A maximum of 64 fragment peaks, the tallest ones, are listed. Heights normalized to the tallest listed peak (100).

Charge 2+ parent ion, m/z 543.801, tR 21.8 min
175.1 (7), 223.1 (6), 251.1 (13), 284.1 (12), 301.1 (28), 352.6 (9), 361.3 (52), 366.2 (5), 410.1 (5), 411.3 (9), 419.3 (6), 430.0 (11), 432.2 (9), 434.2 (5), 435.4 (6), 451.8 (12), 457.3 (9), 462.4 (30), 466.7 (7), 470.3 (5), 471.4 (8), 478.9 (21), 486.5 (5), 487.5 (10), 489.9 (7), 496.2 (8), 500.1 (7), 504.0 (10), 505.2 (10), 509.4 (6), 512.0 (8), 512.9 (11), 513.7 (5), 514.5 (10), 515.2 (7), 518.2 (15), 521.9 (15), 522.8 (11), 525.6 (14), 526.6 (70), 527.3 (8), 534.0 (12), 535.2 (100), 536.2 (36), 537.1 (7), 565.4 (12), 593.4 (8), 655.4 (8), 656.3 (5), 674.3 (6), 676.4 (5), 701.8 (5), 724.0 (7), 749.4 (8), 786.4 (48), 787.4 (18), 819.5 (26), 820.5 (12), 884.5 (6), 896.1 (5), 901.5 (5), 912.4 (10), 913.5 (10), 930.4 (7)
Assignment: LHDRLNYR
Conf.: confident
PTMs: none
Molecular formula: C47H75N17O13
Share of listed intensity explained: 15%
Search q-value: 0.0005
Measured neutral mass: 1085.587 Da
Residues whose order the peaks leave open: L1-H2
Peak annotations: 175.1 = y1; 451.8 = y3; 565.4 = y4; 361.3 = y5^2; 251.1 = b2; 749.4 = b6; 912.4 = b7; 434.2 = y3-18; 505.2 = b4-17; 223.1 = a2

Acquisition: Sample conditions: organism: Azotobacter chroococcum; strain: NCIMB 8003; material: cells. Peptides were produced with trypsin as the protease. Tandem mass spectra were obtained on Orbitrap Fusion by means of CID fragmentation. Fragment tolerance: 0.5 m/z.